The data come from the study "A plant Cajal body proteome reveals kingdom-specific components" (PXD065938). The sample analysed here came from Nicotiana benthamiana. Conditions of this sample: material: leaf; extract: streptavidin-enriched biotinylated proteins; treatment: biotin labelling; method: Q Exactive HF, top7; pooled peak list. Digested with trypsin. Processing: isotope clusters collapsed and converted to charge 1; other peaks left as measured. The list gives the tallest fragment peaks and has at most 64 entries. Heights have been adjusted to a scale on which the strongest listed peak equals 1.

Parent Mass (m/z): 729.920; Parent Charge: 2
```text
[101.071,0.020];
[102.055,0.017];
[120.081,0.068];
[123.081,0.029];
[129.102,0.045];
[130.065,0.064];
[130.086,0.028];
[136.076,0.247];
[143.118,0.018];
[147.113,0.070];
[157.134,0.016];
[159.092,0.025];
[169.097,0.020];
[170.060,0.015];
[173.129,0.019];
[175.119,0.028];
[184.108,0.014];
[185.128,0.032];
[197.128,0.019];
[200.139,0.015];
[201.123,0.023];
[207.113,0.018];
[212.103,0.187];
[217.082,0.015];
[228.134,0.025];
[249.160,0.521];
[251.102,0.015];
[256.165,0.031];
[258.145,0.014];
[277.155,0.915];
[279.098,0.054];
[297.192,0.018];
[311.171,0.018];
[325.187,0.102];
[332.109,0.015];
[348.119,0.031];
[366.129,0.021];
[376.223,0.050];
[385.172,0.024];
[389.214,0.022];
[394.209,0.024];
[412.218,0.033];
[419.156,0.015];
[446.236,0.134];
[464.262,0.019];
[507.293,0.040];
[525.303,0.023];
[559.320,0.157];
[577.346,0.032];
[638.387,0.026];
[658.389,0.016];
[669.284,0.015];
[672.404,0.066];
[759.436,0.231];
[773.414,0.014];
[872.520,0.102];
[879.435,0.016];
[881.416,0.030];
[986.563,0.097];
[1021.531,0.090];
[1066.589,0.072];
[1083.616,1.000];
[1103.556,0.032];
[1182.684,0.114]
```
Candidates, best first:
#1 IYVPNISILGNQK 99%
Modifications: none; Formula: C67H111N17O19; Intensity explained: 83%; Cleavages seen: 10 of 12; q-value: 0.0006; Precursor neutral mass: 1457.825 Da; Order not shown by the fragments: I1-Y2, N11-Q12
Annotation:
```text
[101.071,0.020] = immonium Q;
[102.055,0.017] = none;
[120.081,0.068] = none;
[123.081,0.029] = none;
[129.102,0.045] = y1-H2O;
[130.065,0.064] = none;
[130.086,0.028] = y1-NH3;
[136.076,0.247] = immonium Y;
[143.118,0.018] = none;
[147.113,0.070] = y1;
[157.134,0.016] = none;
[159.092,0.025] = none;
[169.097,0.020] = none;
[170.060,0.015] = none;
[173.129,0.019] = internal IS-CO;
[175.119,0.028] = none;
[184.108,0.014] = internal PN-CO;
[185.128,0.032] = none;
[197.128,0.019] = internal VP;
[200.139,0.015] = internal NI-CO;
[201.123,0.023] = internal IS;
[207.113,0.018] = none;
[212.103,0.187] = internal PN;
[217.082,0.015] = none;
[228.134,0.025] = internal NI;
[249.160,0.521] = a2;
[251.102,0.015] = none;
[256.165,0.031] = none;
[258.145,0.014] = y2-NH3;
[277.155,0.915] = b2;
[279.098,0.054] = none;
[297.192,0.018] = none;
[311.171,0.018] = internal VPN;
[325.187,0.102] = internal PNI;
[332.109,0.015] = none;
[348.119,0.031] = none;
[366.129,0.021] = none;
[376.223,0.050] = b3;
[385.172,0.024] = none;
[389.214,0.022] = y3;
[394.209,0.024] = none;
[412.218,0.033] = internal PNIS;
[419.156,0.015] = none;
[446.236,0.134] = y4;
[464.262,0.019] = none;
[507.293,0.040] = none;
[525.303,0.023] = internal PNISI;
[559.320,0.157] = y5;
[577.346,0.032] = none;
[638.387,0.026] = internal PNISIL;
[658.389,0.016] = none;
[669.284,0.015] = none;
[672.404,0.066] = y6;
[759.436,0.231] = y7;
[773.414,0.014] = none;
[872.520,0.102] = y8;
[879.435,0.016] = none;
[881.416,0.030] = none;
[986.563,0.097] = y9;
[1021.531,0.090] = none;
[1066.589,0.072] = y10-NH3;
[1083.616,1.000] = y10;
[1103.556,0.032] = none;
[1182.684,0.114] = y11
```